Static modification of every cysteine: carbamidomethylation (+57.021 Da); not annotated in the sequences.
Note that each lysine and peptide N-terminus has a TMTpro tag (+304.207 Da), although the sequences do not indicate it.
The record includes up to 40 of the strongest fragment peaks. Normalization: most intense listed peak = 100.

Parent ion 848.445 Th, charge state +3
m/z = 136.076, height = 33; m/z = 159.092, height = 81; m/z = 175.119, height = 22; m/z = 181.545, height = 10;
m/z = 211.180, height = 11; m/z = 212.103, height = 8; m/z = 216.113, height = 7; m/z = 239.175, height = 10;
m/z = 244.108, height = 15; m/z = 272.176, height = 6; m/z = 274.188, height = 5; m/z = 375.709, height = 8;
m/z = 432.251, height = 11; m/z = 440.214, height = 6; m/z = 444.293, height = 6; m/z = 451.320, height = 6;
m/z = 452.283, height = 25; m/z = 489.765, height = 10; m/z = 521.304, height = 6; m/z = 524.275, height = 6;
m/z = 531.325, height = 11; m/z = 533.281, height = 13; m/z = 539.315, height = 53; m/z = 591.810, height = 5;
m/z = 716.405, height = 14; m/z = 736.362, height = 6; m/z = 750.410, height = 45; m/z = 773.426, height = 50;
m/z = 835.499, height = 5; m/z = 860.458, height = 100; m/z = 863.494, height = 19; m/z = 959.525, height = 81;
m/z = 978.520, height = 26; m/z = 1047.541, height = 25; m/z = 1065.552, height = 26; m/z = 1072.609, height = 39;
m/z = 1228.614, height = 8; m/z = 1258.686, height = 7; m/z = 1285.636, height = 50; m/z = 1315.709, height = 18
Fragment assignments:
ion	m/z
imm(Y)	136.076
imm(W)	159.092
y(1)	175.119
internal-PN	212.103
internal-GW-CO	216.113
internal-GW	244.108
y(2)	274.188
internal-PNLD	440.214
y(4)	444.293
b(1)	452.283
b(2)-H2O	521.304
y(5)	531.325
b(2)	539.315
y(7)	716.405
b(4)	750.410
y(8)	773.426
a(5)	835.499
y(9)	860.458
b(5)	863.494
y(10)	959.525
b(6)	978.520
b(7)-H2O	1047.541
b(7)	1065.552
y(11)	1072.609
b(8)	1228.614
y(12)	1258.686
b(9)	1285.636
y(13)	1315.709
Peptide call: FSPNLDSYGWLVSGGQSGLVR, 99%
Modifications: only the fixed ones
Chemical formula: C109[13C]7H176N28[15N]2O34
Explained intensity: 89%
Backbone bonds with an ion: 17 of 20
Protein: General transcription factor 3C polypeptide 2 (Gtf3c2, Q8BL74)
Observed mass: 2542.313 Da

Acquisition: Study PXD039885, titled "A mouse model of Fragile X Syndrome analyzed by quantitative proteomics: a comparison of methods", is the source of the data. Sampled organism(s): Mus musculus. Conditions of this sample: material: cerebellum; tmt mix: wild type and Fmr1 knockout. Digestion was done with trypsin. Instrument used: Orbitrap Eclipse. Fragmentation used: HCD.